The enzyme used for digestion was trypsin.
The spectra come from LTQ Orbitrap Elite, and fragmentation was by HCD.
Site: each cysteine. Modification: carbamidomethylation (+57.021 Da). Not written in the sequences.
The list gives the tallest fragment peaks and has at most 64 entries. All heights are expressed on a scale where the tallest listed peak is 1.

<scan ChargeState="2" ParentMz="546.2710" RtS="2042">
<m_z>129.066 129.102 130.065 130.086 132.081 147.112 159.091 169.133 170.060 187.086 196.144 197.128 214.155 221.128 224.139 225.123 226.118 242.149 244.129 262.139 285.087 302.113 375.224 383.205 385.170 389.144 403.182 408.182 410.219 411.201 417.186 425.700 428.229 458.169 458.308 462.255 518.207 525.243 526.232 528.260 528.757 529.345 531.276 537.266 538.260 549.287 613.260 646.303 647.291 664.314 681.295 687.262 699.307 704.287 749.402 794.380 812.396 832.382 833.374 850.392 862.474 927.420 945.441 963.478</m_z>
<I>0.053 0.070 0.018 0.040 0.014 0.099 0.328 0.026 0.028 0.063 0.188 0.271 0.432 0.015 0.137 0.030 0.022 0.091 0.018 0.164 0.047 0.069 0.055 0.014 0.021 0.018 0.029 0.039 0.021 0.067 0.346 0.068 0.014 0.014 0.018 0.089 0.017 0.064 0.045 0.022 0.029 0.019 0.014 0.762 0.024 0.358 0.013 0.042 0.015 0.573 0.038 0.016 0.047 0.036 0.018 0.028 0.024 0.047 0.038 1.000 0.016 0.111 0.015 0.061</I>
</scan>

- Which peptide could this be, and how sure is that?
  QIWDSSLDK (secure, 99%)

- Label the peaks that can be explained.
  147.112: y1
262.139: y2
375.224: y3
462.255: y4
549.287: y5
664.314: y6
850.392: y7
425.700: y7++
963.478: y8
242.149: b2
428.229: b3
129.102: y1-H2O
130.086: y1-NH3
244.129: y2-H2O
531.276: y5-H2O
646.303: y6-H2O
647.291: y6-NH3
832.382: y7-H2O
833.374: y7-NH3
417.186: y7-NH3++
224.139: b2-H2O
225.123: b2-NH3
410.219: b3-H2O
411.201: b3-NH3
525.243: b4-H2O
526.232: b4-NH3
613.260: b5-NH3
699.307: b6-H2O
812.396: b7-H2O
927.420: b8-H2O
214.155: a2
537.266: prec-H2O++
302.113: WD internal
389.144: WDS internal
403.182: DSSL internal
159.091: imm. W

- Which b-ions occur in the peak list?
  b2 and b3.

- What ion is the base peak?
  m/z 850.392 is labelled y7, which refers to the last 7 residues (WDSSLDK), charge 1+.